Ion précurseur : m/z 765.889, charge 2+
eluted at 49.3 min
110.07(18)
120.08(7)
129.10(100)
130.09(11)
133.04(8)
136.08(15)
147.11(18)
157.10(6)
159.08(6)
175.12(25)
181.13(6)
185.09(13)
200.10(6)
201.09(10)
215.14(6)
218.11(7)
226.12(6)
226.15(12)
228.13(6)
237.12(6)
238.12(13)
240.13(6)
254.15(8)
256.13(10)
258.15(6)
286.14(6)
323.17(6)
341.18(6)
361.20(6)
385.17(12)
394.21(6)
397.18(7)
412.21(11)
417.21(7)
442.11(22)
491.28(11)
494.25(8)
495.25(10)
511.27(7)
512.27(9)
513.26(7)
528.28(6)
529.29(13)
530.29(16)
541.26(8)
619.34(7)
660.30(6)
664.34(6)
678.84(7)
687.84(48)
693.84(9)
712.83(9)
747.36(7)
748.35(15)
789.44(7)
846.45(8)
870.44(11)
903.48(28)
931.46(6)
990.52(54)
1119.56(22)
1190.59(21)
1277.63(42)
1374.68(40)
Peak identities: 129.10 is a1, 990.52 is y11, 687.84 is y15^2+, 1277.63 is y14, 1374.68 is y15, 903.48 is y10, 1119.56 is y12, 1190.59 is y13, 147.11 is y1, 185.09 is int PS, 238.12 is int PSA-H2O, 226.15 is a2, 385.17 is int PSAE, 130.09 is y1-NH3, 491.28 is y5, 412.21 is b4, 201.09 is int AE, 256.13 is int PSA, 541.26 is b5, 254.15 is b2, 513.26 is a5, 678.84 is y15-H2O^2+, 619.34 is y6, 789.44 is y8, 341.18 is b3, 394.21 is b4-H2O, 240.13 is int SAV-H2O, 159.08 is int SA, 228.13 is int GGL, 258.15 is int SAV, 157.10 is b1, 323.17 is b3-H2O
Peptide matches:
1) (cam)-VPSAESGGGLQSSAVK 0.80
2) anything else 0.20

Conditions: The specimen is from Mus musculus. Recorded for this sample: genotype: wild type. Peptides were generated by digestion with trypsin. The fragmentation method was HCD, and the measurements were made on Q Exactive Plus.